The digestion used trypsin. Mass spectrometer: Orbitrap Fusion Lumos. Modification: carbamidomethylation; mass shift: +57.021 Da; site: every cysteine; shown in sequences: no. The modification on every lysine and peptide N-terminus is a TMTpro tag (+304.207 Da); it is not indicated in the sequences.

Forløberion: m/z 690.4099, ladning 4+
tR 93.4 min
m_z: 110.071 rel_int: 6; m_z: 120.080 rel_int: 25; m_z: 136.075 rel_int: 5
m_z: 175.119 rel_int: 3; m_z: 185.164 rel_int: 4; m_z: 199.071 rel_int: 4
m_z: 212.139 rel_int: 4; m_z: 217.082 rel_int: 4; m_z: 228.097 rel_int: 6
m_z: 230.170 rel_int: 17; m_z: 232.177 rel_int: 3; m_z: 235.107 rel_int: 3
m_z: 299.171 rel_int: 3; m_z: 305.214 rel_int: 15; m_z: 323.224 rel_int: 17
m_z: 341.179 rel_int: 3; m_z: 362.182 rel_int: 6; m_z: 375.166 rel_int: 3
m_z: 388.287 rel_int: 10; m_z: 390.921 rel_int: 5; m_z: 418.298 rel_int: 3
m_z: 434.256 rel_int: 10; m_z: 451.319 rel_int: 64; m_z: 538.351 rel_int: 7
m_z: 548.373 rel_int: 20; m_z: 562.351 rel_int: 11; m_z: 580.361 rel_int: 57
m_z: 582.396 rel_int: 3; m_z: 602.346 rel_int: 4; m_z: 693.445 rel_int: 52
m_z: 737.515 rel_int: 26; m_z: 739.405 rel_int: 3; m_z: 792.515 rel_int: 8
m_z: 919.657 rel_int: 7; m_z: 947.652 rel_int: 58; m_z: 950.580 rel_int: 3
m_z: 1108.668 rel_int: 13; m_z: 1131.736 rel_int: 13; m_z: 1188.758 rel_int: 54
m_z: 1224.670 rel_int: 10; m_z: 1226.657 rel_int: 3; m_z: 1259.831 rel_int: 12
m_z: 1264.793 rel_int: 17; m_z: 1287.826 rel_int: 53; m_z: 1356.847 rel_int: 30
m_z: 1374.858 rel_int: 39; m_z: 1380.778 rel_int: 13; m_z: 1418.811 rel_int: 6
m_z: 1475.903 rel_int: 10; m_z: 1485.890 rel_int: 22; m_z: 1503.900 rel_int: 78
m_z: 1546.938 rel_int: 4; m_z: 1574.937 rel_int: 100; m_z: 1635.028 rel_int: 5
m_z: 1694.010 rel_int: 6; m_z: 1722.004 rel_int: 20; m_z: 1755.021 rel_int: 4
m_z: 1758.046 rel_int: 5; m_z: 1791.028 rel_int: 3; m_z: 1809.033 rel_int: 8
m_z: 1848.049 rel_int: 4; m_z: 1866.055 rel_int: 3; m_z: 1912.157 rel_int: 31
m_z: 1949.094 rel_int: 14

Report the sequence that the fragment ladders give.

Precursor record: m/z 690.4099 | charge 4+ | neutral mass 2757.610 Da.

We read the y series from the C-terminus, starting from water plus a proton (19.018):
y1 451.319: +432.301 = K(+304.21)
y2 580.361: +129.042 = E
y3 693.445: +113.084 = L/I
y4 792.515: +99.070 = V
y6 950.580: +158.065 = perhaps A + S, or G + T (order unknown)
Intact peptide (MH+) less the final y ion: 1808.04 = an unassigned stretch

b series from the N-terminal end, starting value H+ (1.007):
b1 737.515: +736.508 = K(+304.21) with the terminal +304.21
b3 947.652: +210.137 = perhaps L/I + P (order unknown)
b5 1131.736: +184.084 = perhaps P + S (order unknown)
b6 1188.758: +57.022 = G
b7 1287.826: +99.068 = V
b8 1374.858: +87.032 = S
b9 1503.900: +129.042 = E
b10 1574.937: +71.037 = A
b11 1722.004: +147.067 = F
b12 1809.033: +87.029 = S
b13 1866.055: +57.022 = G

From b 1866.055, y 792.515 and the neutral mass: 101.06 = T

The steps fix K<210.137><184.084>GVSEAFSGTVLEK, where a mass stands for residues that they leave open. Any L could be I.

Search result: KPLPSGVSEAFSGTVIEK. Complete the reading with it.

210.137 = PL (calculated 210.137)
184.084 = PS (calculated 184.085)
Its calculated mass is 2757.610 Da, and the precursor gives 2757.610.

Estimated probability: 0.99
What each peak is: 120.080 immonium F; 199.071 int SE-H2O; 217.082 int SE; 235.107 int FS; 305.214 intact tag; 341.179 int PSGV; 451.319 y1; 562.351 y2-H2O; 580.361 y2; 693.445 y3; 737.515 b1; 792.515 y4; 919.657 a3; 947.652 b3; 950.580 y6; 1131.736 b5; 1188.758 b6; 1259.831 a7; 1287.826 b7; 1356.847 b8-H2O; 1374.858 b8; 1475.903 a9; 1485.890 b9-H2O; 1503.900 b9; 1546.938 a10; 1574.937 b10; 1694.010 a11; 1722.004 b11; 1791.028 b12-H2O; 1809.033 b12; 1848.049 b13-H2O; 1866.055 b13; 1949.094 b14-H2O